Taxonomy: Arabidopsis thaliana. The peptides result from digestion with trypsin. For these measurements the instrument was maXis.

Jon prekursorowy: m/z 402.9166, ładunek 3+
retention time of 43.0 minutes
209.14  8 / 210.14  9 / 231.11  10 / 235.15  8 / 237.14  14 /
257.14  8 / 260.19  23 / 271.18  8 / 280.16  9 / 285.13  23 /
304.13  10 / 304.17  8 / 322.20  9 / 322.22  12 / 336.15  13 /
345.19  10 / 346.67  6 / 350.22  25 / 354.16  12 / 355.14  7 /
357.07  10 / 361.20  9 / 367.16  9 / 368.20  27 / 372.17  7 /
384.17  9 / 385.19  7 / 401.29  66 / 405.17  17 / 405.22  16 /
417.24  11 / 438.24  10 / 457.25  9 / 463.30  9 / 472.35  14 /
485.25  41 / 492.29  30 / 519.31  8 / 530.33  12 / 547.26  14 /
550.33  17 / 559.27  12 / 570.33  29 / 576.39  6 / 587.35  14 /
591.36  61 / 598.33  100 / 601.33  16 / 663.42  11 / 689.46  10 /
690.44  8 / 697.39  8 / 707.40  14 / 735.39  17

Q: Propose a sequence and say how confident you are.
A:
1. HFSLLHVLLK: 99%

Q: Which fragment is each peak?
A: [(260.19, "y2"), (472.35, "y4"), (285.13, "b2"), (372.17, "b3"), (485.25, "b4"), (598.33, "b5"), (735.39, "b6"), (368.20, "b6^2"), (257.14, "a2"), (457.25, "a4"), (570.33, "a5"), (707.40, "a6"), (350.22, "int(LHV)"), (463.30, "int(LLHV)")]

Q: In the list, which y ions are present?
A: y2 and y4.